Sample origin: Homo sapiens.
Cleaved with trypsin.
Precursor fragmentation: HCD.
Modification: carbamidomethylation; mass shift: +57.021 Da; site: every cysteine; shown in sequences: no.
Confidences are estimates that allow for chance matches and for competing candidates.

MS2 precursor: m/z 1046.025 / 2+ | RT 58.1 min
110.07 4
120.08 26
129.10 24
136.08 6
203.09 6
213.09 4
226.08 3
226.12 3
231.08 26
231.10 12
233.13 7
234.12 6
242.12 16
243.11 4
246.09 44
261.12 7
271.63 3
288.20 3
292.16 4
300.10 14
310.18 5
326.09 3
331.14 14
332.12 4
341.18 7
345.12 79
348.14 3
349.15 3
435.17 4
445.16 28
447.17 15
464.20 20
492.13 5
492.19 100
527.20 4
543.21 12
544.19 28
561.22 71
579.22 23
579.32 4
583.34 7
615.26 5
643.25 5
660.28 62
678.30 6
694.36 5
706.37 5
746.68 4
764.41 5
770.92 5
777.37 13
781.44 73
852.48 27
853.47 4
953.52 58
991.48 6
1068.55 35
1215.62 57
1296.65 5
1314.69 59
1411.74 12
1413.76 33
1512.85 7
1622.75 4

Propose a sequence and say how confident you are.
#1 [+42.0106]-GMNFSVVVFDTAPTGHTLR [high]

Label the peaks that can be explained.
288.20,y2
583.34,y5
781.44,y7
852.48,y8
953.52,y9
1068.55,y10
1215.62,y11
1314.69,y12
1413.76,y13
231.08,b2
345.12,b3
492.19,b4
579.22,b5
678.30,b6
777.37,b7
764.41,y7-NH3
561.22,b5-H2O
660.28,b6-H2O
203.09,a2
464.20,a4
246.09,internal MN
331.14,internal NFS-H2O
349.15,internal NFS
110.07,immonium H
120.08,immonium F